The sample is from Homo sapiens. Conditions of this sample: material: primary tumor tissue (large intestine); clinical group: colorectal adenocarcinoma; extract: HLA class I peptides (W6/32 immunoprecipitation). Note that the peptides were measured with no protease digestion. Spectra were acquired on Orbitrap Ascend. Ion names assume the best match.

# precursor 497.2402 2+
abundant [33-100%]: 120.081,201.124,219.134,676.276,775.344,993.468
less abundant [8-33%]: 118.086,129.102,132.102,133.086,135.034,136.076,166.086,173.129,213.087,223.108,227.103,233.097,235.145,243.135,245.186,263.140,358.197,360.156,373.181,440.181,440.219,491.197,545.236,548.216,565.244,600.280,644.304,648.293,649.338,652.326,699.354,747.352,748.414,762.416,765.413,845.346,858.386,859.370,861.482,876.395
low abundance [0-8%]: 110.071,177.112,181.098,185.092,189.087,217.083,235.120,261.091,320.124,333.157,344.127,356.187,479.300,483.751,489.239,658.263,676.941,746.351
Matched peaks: 118.086 y1; 120.081 imm. F; 201.124 y2-H2O; 219.134 y2; 320.124 int DFG; 333.157 int FGQ; 344.127 b3; 360.156 int PDF; 491.197 b4; 545.236 int PDFGQ; 548.216 b5; 644.304 int PDFGQV; 658.263 b6-H2O; 676.276 b6; 747.352 a7; 775.344 b7; 858.386 b8-H2O; 859.370 b8-NH3; 876.395 b8; 993.468 parent
ID: MPDFGQVTV (confident)
Modified residues: none; Intensity explained: 52%; Bonds covered: 6 of 8; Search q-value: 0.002; Source protein: Zinc finger protein 3 (ZNF3, P17036); Residues: 152-160; Order not fixed by the main ion series: M1-D3